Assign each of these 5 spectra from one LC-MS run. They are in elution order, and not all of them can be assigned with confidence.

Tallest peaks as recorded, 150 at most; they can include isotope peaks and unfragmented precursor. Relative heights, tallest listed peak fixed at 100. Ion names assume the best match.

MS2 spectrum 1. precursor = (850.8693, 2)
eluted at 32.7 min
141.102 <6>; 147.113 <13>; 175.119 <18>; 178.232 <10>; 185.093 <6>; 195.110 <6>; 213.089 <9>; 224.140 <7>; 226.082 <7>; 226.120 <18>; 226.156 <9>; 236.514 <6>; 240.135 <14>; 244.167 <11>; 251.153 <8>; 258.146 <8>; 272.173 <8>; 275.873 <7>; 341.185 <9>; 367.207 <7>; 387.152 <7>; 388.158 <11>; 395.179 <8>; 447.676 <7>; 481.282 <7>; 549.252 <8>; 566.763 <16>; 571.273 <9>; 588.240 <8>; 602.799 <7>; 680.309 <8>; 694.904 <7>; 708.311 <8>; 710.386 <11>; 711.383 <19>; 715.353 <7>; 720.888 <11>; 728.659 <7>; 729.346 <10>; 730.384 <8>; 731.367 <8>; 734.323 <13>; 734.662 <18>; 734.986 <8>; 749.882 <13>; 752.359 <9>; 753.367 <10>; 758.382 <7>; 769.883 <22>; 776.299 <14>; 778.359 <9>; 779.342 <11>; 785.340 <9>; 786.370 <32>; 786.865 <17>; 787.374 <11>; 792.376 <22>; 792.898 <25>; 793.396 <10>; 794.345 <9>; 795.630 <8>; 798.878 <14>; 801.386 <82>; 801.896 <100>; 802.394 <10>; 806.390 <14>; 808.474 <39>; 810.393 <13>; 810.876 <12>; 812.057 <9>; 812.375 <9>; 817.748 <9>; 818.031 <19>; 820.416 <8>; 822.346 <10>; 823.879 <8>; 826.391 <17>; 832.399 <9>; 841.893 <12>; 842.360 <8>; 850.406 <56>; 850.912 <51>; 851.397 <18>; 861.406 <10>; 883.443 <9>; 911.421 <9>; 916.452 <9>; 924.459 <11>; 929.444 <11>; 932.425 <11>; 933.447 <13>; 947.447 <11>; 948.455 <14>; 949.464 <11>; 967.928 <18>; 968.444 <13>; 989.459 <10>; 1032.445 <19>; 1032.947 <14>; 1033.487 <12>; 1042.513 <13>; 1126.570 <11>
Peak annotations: no assignments
Likeliest peptide: no peptide assigned

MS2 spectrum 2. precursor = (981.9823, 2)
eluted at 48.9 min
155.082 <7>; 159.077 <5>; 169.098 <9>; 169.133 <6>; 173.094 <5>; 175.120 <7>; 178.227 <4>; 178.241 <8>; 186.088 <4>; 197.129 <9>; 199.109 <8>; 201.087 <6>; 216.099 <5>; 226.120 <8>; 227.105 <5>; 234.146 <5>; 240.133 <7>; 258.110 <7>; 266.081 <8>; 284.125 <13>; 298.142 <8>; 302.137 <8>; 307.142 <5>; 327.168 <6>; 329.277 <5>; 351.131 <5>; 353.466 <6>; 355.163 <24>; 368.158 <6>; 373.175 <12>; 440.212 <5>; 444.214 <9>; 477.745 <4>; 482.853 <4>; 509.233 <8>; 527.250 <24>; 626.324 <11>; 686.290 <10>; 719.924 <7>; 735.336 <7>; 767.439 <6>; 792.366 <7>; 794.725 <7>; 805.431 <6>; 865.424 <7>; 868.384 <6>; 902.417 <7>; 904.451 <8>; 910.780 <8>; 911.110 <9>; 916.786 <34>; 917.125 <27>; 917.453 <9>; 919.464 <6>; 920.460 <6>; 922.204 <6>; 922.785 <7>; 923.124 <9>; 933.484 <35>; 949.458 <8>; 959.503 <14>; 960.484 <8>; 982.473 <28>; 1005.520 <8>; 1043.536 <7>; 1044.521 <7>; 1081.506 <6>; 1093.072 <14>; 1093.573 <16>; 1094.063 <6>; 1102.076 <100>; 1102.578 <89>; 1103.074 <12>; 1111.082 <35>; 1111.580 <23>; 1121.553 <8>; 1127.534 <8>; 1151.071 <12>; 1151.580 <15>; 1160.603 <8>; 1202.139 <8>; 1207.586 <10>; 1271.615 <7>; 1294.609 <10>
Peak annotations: no assignments
Likeliest peptide: none found

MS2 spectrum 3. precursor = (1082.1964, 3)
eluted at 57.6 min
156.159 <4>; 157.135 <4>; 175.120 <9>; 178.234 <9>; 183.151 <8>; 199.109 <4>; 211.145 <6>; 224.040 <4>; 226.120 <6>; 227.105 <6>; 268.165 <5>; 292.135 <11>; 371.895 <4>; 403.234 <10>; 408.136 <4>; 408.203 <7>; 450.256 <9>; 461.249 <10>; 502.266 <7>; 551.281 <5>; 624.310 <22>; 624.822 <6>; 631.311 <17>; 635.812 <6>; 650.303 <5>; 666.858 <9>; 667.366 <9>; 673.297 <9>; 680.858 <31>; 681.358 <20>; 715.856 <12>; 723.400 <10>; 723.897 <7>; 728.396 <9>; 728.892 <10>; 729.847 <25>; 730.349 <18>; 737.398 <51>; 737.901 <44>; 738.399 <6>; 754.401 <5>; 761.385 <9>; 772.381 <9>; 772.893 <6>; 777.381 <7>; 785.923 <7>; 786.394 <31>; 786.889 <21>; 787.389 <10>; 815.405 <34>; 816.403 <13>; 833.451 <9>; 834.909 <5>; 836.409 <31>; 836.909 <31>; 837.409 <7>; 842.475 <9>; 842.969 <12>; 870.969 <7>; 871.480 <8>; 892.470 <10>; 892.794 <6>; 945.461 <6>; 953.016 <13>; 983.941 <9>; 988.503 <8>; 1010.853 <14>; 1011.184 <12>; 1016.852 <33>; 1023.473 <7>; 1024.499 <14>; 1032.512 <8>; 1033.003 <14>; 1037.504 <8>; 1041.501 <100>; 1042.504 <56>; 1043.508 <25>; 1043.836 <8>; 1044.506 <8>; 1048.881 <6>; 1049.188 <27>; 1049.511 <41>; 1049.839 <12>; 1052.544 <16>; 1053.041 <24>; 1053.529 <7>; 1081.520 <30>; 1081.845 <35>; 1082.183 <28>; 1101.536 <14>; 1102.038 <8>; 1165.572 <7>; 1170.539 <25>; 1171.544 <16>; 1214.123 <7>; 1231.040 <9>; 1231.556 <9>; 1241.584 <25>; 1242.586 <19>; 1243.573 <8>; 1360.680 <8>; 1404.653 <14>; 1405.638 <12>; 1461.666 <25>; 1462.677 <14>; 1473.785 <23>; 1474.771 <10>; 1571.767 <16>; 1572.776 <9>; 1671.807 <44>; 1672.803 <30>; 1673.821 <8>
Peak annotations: no assignments
Likeliest peptide: unassigned

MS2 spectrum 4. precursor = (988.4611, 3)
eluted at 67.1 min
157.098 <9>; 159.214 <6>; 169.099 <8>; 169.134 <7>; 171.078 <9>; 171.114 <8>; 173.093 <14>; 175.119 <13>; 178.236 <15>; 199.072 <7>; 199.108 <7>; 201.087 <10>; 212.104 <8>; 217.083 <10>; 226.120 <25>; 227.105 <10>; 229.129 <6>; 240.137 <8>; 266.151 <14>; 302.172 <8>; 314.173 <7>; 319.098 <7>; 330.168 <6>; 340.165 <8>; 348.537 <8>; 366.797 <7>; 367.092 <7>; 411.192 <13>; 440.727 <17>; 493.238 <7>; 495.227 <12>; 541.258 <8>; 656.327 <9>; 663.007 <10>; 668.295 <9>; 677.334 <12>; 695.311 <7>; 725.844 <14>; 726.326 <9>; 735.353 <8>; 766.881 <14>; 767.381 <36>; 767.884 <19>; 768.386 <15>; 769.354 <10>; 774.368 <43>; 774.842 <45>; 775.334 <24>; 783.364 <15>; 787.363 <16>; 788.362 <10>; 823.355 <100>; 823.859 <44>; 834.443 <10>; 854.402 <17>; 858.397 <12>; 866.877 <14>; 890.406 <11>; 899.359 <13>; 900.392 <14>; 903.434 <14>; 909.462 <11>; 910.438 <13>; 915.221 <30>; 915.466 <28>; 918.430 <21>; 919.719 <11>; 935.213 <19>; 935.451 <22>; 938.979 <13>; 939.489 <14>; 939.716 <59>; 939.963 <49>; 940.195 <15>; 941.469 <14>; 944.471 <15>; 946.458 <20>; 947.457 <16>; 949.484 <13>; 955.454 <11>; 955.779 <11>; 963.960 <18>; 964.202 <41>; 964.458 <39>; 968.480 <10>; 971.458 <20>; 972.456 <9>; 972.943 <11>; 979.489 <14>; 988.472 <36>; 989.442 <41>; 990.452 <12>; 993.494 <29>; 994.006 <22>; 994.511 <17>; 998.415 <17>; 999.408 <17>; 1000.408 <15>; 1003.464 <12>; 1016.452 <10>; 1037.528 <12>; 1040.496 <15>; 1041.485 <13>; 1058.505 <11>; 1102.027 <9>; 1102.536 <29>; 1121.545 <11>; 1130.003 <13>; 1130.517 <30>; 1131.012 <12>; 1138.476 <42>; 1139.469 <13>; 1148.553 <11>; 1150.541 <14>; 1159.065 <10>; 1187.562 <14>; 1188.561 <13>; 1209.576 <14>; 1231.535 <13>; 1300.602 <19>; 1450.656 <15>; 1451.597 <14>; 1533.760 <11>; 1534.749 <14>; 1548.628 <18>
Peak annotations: no assignments
Likeliest peptide: unidentified

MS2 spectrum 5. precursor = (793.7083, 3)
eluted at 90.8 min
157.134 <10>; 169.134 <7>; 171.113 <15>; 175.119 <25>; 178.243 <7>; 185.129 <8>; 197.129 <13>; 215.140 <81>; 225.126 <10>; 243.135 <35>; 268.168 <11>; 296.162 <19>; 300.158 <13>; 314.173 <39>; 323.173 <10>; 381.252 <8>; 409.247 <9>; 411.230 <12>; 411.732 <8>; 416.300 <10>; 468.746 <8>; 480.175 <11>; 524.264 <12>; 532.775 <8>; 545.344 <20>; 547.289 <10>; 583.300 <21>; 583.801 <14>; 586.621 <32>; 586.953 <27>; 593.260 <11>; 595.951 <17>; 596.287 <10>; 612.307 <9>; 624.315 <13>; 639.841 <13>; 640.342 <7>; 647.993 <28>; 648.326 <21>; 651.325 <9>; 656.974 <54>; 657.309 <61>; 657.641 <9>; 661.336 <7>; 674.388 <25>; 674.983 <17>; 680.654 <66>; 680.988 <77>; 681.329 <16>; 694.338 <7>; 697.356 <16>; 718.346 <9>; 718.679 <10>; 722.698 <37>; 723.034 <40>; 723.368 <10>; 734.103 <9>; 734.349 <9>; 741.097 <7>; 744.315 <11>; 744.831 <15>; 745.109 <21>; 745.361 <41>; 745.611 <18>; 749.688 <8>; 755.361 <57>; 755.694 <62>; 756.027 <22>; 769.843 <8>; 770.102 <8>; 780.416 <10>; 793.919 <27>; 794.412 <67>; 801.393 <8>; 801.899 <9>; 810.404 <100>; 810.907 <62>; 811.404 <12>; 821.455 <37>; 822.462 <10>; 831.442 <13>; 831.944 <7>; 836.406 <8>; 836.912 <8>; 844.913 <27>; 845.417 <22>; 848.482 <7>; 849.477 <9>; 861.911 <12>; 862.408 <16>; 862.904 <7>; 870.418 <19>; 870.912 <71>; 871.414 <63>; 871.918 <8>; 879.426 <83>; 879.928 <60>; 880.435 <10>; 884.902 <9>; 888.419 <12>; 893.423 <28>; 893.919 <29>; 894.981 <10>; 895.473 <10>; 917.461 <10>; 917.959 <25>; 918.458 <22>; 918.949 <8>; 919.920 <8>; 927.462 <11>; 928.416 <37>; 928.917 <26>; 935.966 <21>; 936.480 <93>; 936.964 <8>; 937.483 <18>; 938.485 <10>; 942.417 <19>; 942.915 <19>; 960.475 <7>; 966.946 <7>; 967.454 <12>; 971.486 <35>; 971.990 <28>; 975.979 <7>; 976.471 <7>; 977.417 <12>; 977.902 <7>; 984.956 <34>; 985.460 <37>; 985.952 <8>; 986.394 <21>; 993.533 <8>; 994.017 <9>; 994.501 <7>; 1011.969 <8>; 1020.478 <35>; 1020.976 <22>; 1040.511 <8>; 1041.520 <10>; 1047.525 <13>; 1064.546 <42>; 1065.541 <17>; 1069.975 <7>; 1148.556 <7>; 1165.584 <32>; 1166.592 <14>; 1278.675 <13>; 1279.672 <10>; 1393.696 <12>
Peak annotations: no assignments
Likeliest peptide: unassigned

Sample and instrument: Origin (species): Mus musculus. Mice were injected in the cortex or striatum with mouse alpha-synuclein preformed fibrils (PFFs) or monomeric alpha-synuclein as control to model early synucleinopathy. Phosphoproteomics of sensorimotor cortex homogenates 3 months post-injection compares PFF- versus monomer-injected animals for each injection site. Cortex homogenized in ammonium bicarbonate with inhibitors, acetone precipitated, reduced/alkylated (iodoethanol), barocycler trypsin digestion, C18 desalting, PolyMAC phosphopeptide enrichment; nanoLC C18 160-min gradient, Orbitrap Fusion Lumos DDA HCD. Recorded for this sample: strain: C57; material: sensorimotor cortex homogenate; treatment: alpha-synuclein preformed fibrils; time: 3 months post-injection; extract: phosphopeptide enrichment (PolyMAC). Proteins were digested with trypsin. Setup: Orbitrap Fusion Lumos, HCD.